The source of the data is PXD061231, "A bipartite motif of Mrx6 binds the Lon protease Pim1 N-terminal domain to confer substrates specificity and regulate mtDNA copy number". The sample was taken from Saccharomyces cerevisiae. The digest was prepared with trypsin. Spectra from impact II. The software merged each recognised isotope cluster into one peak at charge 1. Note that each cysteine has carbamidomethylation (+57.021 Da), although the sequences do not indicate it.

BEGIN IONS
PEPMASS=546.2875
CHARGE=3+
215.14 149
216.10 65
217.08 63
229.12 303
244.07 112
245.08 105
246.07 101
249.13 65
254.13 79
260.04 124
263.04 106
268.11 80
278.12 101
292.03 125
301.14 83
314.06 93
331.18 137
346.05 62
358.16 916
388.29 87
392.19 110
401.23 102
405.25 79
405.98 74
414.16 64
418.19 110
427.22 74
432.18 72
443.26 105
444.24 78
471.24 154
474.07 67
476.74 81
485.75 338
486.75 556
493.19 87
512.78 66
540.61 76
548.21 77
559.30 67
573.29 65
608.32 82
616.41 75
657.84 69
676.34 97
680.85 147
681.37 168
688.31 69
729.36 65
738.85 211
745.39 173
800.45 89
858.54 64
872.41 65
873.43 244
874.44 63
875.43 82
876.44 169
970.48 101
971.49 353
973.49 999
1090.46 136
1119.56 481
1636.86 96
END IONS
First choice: FETDSQAEIEVIKK, very likely
Elemental formula: C72H117N17O26; Monoisotopic mass: 1635.8356 Da; Mass error: +3.1 ppm; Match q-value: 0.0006; From protein: C-1-tetrahydrofolate synthase, mitochondrial (MIS1, P09440); Species: Saccharomyces cerevisiae; Neutral mass: 1635.841 Da; Stretches of unproven order: E2-D4, S5-I9, E10-V11, I12-K14
Annotation:
249.13  a2
388.29  y3
493.19  b4
540.61  precursor-NH3 3+
616.41  y5
745.39  y13 2+